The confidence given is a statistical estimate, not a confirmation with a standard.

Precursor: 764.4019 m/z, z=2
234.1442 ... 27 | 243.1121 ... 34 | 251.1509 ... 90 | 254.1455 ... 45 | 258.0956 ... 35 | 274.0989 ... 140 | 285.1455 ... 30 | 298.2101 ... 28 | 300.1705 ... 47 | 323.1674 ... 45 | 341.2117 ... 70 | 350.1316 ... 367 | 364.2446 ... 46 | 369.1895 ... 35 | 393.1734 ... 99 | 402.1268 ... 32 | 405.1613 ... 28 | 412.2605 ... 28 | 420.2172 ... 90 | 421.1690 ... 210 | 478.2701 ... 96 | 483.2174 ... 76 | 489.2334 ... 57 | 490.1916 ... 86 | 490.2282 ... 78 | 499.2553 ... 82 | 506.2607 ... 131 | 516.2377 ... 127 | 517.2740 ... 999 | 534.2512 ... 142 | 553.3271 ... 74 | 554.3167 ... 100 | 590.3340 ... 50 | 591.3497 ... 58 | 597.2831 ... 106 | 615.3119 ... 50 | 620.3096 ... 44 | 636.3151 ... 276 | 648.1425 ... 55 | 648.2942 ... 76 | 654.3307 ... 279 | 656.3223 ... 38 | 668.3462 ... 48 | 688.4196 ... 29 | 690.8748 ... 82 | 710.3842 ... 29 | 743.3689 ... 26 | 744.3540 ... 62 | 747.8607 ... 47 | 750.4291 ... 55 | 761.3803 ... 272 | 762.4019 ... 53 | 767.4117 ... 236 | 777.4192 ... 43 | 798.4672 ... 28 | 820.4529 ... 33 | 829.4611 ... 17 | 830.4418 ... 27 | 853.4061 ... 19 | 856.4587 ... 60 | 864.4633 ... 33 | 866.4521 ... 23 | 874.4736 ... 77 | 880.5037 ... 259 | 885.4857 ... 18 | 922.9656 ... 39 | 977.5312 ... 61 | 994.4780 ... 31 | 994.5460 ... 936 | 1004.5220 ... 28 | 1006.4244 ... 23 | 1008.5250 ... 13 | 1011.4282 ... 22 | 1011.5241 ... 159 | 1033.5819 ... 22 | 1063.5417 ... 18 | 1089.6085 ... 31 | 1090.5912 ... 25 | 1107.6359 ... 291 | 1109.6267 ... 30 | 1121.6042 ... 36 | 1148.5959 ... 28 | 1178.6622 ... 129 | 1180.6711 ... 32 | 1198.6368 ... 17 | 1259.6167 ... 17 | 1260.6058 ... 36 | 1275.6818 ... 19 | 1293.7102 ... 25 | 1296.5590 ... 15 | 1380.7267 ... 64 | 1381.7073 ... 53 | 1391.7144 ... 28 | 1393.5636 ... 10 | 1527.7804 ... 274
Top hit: FSDAINLIHPWSK (confidence 99%)
Modified residues: none
Matched intensity: 71%
Bond coverage: 12 of 12
From protein: Tetratricopeptide repeat domain 39D (Ttc39d, Q0VF76)
Protein positions: 80-92
Protein's organism: Mus musculus
Observed mass: 1526.789 Da
Marked peaks: 234.1442 = y2; 420.2172 = y3; 517.2740 = y4; 654.3307 = y5; 767.4117 = y6; 880.5037 = y7; 994.5460 = y8; 1107.6359 = y9; 554.3167 = y9^2; 1178.6622 = y10; 1293.7102 = y11; 1380.7267 = y12; 690.8748 = y12^2; 350.1316 = b3; 421.1690 = b4; 534.2512 = b5; 648.2942 = b6; 761.3803 = b7; 874.4736 = b8; 1011.5241 = b9; 506.2607 = b9^2; 1381.7073 = b12; 636.3151 = y5-H2O; 977.5312 = y8-NH3; 1089.6085 = y9-H2O; 1090.5912 = y9-NH3; 1275.6818 = y11-H2O; 516.2377 = b5-H2O; 743.3689 = b7-H2O; 744.3540 = b7-NH3; 856.4587 = b8-H2O; 393.1734 = a4; 1527.7804 = prec; 251.1509 = internal-IH

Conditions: The sample originates from Mus musculus. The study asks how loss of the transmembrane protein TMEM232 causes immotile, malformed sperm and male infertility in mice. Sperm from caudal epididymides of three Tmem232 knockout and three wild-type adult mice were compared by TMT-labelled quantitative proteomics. The sample: material: sperm from caudal epididymis; time: 8 weeks old; multiplexed genotypes: Tmem232 knockout and wild type. Proteolysis: trypsin. MS instrument: timsTOF Pro. Fragment m/z values are singly charged equivalents where a charge could be assigned, and as recorded otherwise.